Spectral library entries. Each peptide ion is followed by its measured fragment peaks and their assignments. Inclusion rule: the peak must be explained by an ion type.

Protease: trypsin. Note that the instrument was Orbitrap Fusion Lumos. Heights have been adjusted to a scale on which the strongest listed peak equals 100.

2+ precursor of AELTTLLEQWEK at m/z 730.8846
201.086 100% b2
832.416 76% y6
1147.594 64% y9
1046.540 63% y8
173.091 62% a2
719.335 49% y5
945.490 34% y7
462.230 34% y3
215.138 30% internal-LT
590.293 24% y4
573.266 17% y4-NH3
371.192 15% internal-LEQ
187.144 14% internal-LT-CO
197.129 14% internal-LT-H2O
1260.696 14% y10
147.112 14% y1
258.144 11% y2-H2O
102.054 11% E immonium
130.086 9% y1-NH3
Conf.: 99%

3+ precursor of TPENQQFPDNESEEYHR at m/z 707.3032
820.356 100% y6
1275.523 83% y10
120.080 52% F immonium
698.307 46% b6
733.326 45% y5
604.284 44% y4
1063.445 37% y8
1257.506 35% y10-H2O
1178.467 34% y9
175.118 32% y1
845.376 27% b7
475.244 26% y3
570.250 23% b5
327.128 21% internal-PDN
213.087 21% internal-PD
456.173 19% internal-PDNE
828.350 18% b7-NH3
949.390 18% y7
681.283 17% b6-NH3
312.176 16% y2
341.145 16% internal-PEN
171.113 14% a2
597.261 12% internal-PENQQ
931.390 12% y7-H2O
199.107 12% b2
469.204 12% internal-PENQ
102.054 11% E immonium
827.373 11% b7-H2O
227.103 11% internal-PE
802.338 10% y6-H2O
680.298 10% b6-H2O
442.194 9% b4
1422.583 9% y11
410.683 9% y6^2+
Conf.: 99%

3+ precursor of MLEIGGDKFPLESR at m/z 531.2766
601.329 100% y5
217.137 69% a2
1105.562 62% y10
1218.644 41% y11
1347.689 37% y12
748.397 37% y6
1329.677 26% y12-H2O
1460.770 25% y13
262.151 21% y2
245.131 20% b2
215.139 16% internal-LE-CO
104.053 15% M immonium
876.493 15% y7
374.173 15% b3
243.133 10% internal-LE
1048.540 7% y9
391.193 7% y3
120.081 7% F immonium
504.278 7% y4
358.171 6% internal-GGDK
244.130 4% y4-NH3^2+
844.418 4% b8
175.119 3% y1
230.077 3% internal-GGD
343.162 3% internal-IGGD
Conf.: 99%

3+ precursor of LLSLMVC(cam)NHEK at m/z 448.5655
917.392 100% y7
173.128 99% internal-LS-CO
786.354 82% y6
199.180 71% a2
687.286 64% y5
201.123 45% internal-LS
104.053 20% M immonium
413.213 17% y3
670.262 14% y5-NH3
527.256 14% y4
332.163 13% internal-SLM
900.368 13% y7-NH3
296.196 13% b3-H2O
1030.481 12% y8
227.175 12% b2
769.330 10% y6-NH3
541.183 10% internal-C(cam)NHE
217.137 10% internal-LM-CO
129.102 9% y1-H2O
147.113 8% y1
110.071 8% H immonium
252.109 6% internal-NH
267.107 6% internal-HE
314.207 6% b3
245.132 5% internal-LM
258.145 5% y2-H2O
130.086 4% y1-NH3
Conf.: 99%

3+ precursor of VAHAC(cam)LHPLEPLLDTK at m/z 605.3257
1025.588 100% y9
248.160 82% y2
686.407 72% y6
110.071 64% H immonium
789.382 56% b7
1643.855 51% y14
1128.561 47% b10
761.385 47% a7
1506.797 45% y13
439.255 41% internal-PLLD
129.102 34% y1-H2O
183.149 32% internal-PL-CO
652.322 31% b6
1714.894 31% y15
1813.960 29% precursor
308.171 29% b3
482.218 26% internal-HAC(cam)L
815.451 25% y7
147.113 24% y1
211.144 22% internal-PL
340.187 21% internal-PLE
822.424 21% y14^2+
209.103 19% internal-AH
928.528 19% y8
230.150 15% y2-H2O
797.440 15% y7-H2O
130.086 14% y1-NH3
143.118 14% a2
363.186 14% y3
1566.806 13% b14
1338.700 13% b12
Conf.: 99%